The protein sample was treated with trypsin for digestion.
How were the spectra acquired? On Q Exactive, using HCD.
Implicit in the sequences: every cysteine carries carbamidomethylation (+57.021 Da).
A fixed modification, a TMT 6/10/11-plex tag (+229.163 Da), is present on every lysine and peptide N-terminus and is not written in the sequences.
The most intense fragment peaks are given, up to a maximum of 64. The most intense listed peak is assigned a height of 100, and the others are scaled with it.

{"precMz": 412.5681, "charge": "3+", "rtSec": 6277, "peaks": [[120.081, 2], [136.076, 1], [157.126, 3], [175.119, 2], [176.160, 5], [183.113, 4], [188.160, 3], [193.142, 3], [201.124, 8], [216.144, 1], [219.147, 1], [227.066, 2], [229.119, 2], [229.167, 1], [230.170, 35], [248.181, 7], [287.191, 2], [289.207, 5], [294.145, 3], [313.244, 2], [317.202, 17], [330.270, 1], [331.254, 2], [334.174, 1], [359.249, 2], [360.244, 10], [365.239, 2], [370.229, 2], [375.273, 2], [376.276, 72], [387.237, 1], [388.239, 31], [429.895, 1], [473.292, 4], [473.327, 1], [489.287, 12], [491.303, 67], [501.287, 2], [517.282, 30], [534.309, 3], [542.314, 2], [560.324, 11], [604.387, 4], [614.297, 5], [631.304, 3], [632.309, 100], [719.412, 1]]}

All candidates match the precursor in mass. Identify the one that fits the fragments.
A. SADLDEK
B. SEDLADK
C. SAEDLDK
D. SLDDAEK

Choice C, SAEDLDK.

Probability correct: 99%
Peak identities:
int DL-CO	201.124
int DL	229.119
cleaved tag	230.170
a1	289.207
b1	317.202
y1-NH3	359.249
a2	360.244
b2-H2O	370.229
y1	376.276
b2	388.239
y2-H2O	473.292
a3	489.287
y2	491.303
b3	517.282
y3	604.387
b4-H2O	614.297
b4	632.309
y4	719.412